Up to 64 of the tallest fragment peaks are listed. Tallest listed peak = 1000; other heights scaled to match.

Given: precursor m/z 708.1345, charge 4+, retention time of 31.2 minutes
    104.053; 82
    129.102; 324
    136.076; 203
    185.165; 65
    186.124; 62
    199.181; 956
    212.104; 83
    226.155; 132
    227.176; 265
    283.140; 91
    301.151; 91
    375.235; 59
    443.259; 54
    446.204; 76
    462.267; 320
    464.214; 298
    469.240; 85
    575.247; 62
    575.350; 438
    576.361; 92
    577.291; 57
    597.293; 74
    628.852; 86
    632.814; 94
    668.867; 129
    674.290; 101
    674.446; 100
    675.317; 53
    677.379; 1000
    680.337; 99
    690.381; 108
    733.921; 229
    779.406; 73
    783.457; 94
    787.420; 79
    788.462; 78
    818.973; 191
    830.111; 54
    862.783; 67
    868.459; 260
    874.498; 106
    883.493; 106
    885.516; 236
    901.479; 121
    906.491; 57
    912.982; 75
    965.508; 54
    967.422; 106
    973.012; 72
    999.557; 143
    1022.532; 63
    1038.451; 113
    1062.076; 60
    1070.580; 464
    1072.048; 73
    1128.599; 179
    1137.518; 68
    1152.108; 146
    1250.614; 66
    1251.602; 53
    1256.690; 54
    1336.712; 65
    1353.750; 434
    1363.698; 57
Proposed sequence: LIDGKYPNYEAVIPKENPNVLSISR
How sure: 99%
Not ruled out: nothing close
Mods: none; Chemical formula: C128H205N33O39; Calculated mass: 2828.5072 Da; Precursor mass error: +0.6 ppm; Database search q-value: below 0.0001; From protein: Beta sliding clamp (Celly_3202, F0REK4); Organism: Cellulophaga lytica; Order not shown by the fragments: G4-K5, P7-N8, N19-V20, I23-R25
Peaks accounted for:
    104.053; 82 = n/a
    129.102; 324 = n/a
    136.076; 203 = Y immonium
    185.165; 65 = n/a
    186.124; 62 = GK internal
    199.181; 956 = a2
    212.104; 83 = PN internal
    226.155; 132 = PK internal
    227.176; 265 = b2
    283.140; 91 = n/a
    301.151; 91 = DGK internal
    375.235; 59 = y3
    443.259; 54 = y8(2+)
    446.204; 76 = n/a
    462.267; 320 = y4
    464.214; 298 = DGKY internal
    469.240; 85 = PKEN internal
    575.247; 62 = PNYEA internal
    575.350; 438 = y5
    576.361; 92 = n/a
    577.291; 57 = n/a
    597.293; 74 = b10(2+)
    628.852; 86 = y11(2+)
    632.814; 94 = b11(2+)
    668.867; 129 = y12-NH3(2+)
    674.290; 101 = n/a
    674.446; 100 = n/a
    675.317; 53 = n/a
    677.379; 1000 = y12(2+)
    680.337; 99 = PKENPN internal
    690.381; 108 = b6
    733.921; 229 = y13(2+)
    779.406; 73 = n/a
    783.457; 94 = y14(2+)
    787.420; 79 = n/a
    788.462; 78 = y7
    818.973; 191 = y15(2+)
    830.111; 54 = y22(3+)
    862.783; 67 = n/a
    868.459; 260 = y23(3+)
    874.498; 106 = y16-H2O(2+)
    883.493; 106 = y16(2+)
    885.516; 236 = y8
    901.479; 121 = b8
    906.491; 57 = n/a
    912.982; 75 = n/a
    965.508; 54 = n/a
    967.422; 106 = n/a
    973.012; 72 = b17(2+)
    999.557; 143 = y9
    1022.532; 63 = n/a
    1038.451; 113 = n/a
    1062.076; 60 = n/a
    1070.580; 464 = y19(2+)
    1072.048; 73 = n/a
    1128.599; 179 = y10
    1137.518; 68 = n/a
    1152.108; 146 = y20(2+)
    1250.614; 66 = n/a
    1251.602; 53 = n/a
    1256.690; 54 = y11
    1336.712; 65 = y12-NH3
    1353.750; 434 = y12
    1363.698; 57 = b12

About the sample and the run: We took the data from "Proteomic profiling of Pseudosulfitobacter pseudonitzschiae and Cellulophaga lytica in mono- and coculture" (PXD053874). Species in the dataset: Cellulophaga lytica and Pseudosulfitobacter pseudonitzschiae. Sample details: material: cells from agar colonies; medium: RMAR agar (1.2% agar). Proteins were subjected to digestion with trypsin. Setup: Orbitrap Exploris 480, HCD.